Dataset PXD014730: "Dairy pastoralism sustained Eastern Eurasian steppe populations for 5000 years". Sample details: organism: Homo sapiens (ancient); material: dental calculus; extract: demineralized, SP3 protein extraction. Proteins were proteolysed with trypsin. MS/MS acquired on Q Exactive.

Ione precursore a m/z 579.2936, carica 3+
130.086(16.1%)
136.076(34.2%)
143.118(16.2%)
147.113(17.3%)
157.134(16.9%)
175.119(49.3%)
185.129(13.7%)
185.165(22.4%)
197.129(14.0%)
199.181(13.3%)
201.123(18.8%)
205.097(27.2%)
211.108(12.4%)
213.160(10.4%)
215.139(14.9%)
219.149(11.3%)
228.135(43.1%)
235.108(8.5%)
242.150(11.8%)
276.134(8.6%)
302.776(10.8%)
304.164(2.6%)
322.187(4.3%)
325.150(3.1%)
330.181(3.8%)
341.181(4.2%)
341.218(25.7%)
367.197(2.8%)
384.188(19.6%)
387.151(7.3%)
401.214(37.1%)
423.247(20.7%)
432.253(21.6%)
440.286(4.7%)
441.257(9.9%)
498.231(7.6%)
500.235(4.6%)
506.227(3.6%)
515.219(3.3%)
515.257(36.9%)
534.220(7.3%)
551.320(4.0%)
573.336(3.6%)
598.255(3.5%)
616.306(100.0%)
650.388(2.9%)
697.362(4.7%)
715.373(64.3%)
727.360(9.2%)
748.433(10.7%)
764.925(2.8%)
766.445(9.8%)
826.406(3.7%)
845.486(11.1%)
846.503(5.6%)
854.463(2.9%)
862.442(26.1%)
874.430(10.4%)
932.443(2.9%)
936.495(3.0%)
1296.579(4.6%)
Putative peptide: VQLVGDDFFVTNPER - 50%; else VQIVGDDFFVTNPER - 50%
Leucine and isoleucine cannot be told apart here.
Assignments, taking the likeliest candidate: 175.119 (y1), 304.164 (y2), 401.214 (y3), 515.257 (y4), 616.306 (y5), 715.373 (y6), 862.442 (y7), 1296.579 (y11), 228.135 (b2), 341.218 (b3), 440.286 (b4), 727.360 (b7), 874.430 (b8), 384.188 (y3-NH3), 498.231 (y4-NH3), 697.362 (y6-H2O), 211.108 (b2-NH3), 185.165 (internal LV-CO), 201.123 (internal VT), 213.160 (internal LV), 242.150 (internal QL), 387.151 (internal VGDD)